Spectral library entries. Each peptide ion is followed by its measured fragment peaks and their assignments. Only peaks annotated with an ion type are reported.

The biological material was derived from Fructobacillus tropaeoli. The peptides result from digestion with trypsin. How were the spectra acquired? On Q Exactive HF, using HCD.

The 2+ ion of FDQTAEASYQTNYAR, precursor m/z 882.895
84.045/31 "imm(E-H2O)"
101.071/100 "imm(Q)"
120.081/82 "imm(F)"
175.119/30 "y1"
235.107/20 "a2"
246.156/23 "y2"
263.102/37 "b2"
284.122/14 "internal TAE-H2O"
302.134/9 "internal TAE"
391.162/38 "b3"
409.218/15 "y3"
474.201/15 "b4-H2O"
492.207/14 "b4"
523.262/12 "y4"
545.232/10 "b5-H2O"
563.243/12 "b5"
624.305/24 "y5"
752.362/15 "y6"
Assignment confidence: confident, 99%

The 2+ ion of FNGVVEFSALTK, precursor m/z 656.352
72.081/53 "imm(V)"
74.061/5 "imm(T)"
84.045/4 "imm(E-H2O)"
84.081/7 "imm(K-NH3)"
86.097/49 "imm(L/I)"
102.055/6 "imm(E)"
120.081/100 "imm(F)"
129.102/17 "y1-H2O"
130.086/6 "y1-NH3"
147.113/11 "y1"
172.071/7 "internal NG"
215.139/8 "internal LT"
229.119/7 "internal VE"
230.150/4 "y2-H2O"
234.123/6 "a2"
245.093/14 "b2-NH3"
248.161/11 "y2"
262.118/35 "b2"
271.138/9 "internal NGV"
301.128/8 "b3-H2O"
319.140/37 "b3"
361.246/7 "y3"
390.213/8 "a4"
401.185/5 "b4-NH3"
418.209/5 "b4"
432.282/6 "y4"
519.313/5 "y5"
666.380/7 "y6"
795.427/5 "y7"
894.493/3 "y8"
Assignment confidence: confident, 99%